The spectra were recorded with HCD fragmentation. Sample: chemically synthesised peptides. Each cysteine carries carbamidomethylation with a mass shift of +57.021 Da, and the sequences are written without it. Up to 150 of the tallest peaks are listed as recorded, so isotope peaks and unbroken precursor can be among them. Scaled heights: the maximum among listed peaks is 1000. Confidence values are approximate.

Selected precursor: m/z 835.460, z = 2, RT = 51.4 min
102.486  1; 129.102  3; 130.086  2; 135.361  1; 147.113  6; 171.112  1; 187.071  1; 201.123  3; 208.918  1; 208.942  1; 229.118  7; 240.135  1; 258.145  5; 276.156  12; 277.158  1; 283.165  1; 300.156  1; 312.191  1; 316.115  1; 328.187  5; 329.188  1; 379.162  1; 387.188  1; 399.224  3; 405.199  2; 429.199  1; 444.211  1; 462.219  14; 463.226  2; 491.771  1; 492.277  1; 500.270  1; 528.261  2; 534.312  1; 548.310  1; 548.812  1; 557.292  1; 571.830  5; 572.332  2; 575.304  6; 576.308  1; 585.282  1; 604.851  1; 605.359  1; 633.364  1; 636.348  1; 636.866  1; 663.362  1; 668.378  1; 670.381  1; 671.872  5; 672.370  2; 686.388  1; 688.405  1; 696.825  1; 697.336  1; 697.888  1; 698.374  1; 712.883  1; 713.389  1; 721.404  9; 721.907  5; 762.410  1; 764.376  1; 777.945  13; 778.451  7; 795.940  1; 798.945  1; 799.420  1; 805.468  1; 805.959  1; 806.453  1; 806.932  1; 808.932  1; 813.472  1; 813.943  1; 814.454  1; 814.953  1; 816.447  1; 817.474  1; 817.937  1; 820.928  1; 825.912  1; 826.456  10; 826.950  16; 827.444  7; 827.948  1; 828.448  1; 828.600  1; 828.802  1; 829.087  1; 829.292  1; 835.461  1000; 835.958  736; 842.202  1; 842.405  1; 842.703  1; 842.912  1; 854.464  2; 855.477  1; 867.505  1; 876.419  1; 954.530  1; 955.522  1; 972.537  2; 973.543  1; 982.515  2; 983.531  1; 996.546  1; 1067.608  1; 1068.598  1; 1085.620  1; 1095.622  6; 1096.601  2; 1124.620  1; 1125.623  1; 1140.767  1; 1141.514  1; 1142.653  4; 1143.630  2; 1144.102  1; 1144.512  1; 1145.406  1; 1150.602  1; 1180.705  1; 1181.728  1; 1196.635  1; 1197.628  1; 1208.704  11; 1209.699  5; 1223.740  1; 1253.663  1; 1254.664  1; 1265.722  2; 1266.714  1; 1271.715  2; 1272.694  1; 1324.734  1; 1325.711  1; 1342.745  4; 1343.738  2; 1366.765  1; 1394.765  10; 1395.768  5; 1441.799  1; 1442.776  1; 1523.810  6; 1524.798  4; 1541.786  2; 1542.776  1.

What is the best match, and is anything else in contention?
DIVAEGLRQLLGEEK (99%)

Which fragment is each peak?
835.46 (prec^2) | 835.96 (prec^2 13C) | 826.95 (prec-NH3^2) | 462.22 (y4) | 777.95 (y14^2) | 276.16 (y2) | 1208.70 (b11) | 826.46 (prec-H2O^2) | 1394.77 (b13) | 721.40 (y13^2) | 778.45 (y14^2 13C) | 229.12 (b2) | 575.30 (y5) | 1523.81 (b14) | 147.11 (y1) | 1095.62 (b10) | 1395.77 (b13 13C) | 571.83 (y10^2) | 1209.70 (b11 13C) | 328.19 (b3) | 721.91 (y13^2 13C) | 671.87 (y12^2) | 258.15 (y2-H2O) | 1142.65 (y10) | 1342.75 (y12) | 399.22 (b4) | 201.12 (a2) | 129.10 (y1-H2O) | 854.46 (b8) | 1265.72 (b12) | 1271.72 (y11) | 1343.74 (y12 13C) | 972.54 (y8) | 672.37 (y12^2 13C) | 572.33 (y10^2 13C) | 463.23 (y4 13C) | 405.20 (y3) | 528.26 (b5) | 130.09 (y1-NH3) | 1441.80 (y13) | 698.37 (b7) | 585.28 (b6) | 816.45 (y7) | 300.16 (internal VAE) | 636.35 (y11^2) | 387.19 (y3-H2O) | 1125.62 (y10-NH3) | 576.31 (y5 13C) | 548.31 (b10^2) | 491.77 (b9^2) | 1085.62 (y9) | 1067.61 (y9-H2O) | 429.20 (internal LGEE) | 187.07 (internal EG) | 277.16 (y2 13C) | 316.12 (internal GEE) | 444.21 (y4-H2O) | 500.27 (a5) | 604.85 (b11^2) | 1180.71 (a11) | 670.38 (y6-H2O) | 557.29 (y5-H2O) | 1325.71 (y12-NH3) | 534.31 (y9-H2O^2) | 548.81 (b10^2 13C) | 1324.73 (y12-H2O) | 1068.60 (y9-NH3) | 633.36 (b12^2) | 954.53 (y8-H2O) | 1366.77 (a13) | 973.54 (y8 13C) | 799.42 (y7-NH3) | 955.52 (y8-NH3) | 1254.66 (y11-NH3) | 762.41 (b14^2) | 712.88 (y13-NH3^2) | 663.36 (y12-NH3^2) | 697.89 (b13^2) | 329.19 (b3 13C) | 492.28 (b9^2 13C) | 713.39 (y13-NH3^2 13C) | 171.11 (internal VA)

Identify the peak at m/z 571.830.
For m/z 571.830, the assignment is y10^2: the last 10 residues (GLRQLLGEEK), charge 2+.

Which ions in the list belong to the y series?
y1, y2, y3, y4, y5, y7, y8, y9, y10, y11, y12, y13 and y14.

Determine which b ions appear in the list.
b2, b3, b4, b5, b6, b7, b8, b9, b10, b11, b12, b13 and b14.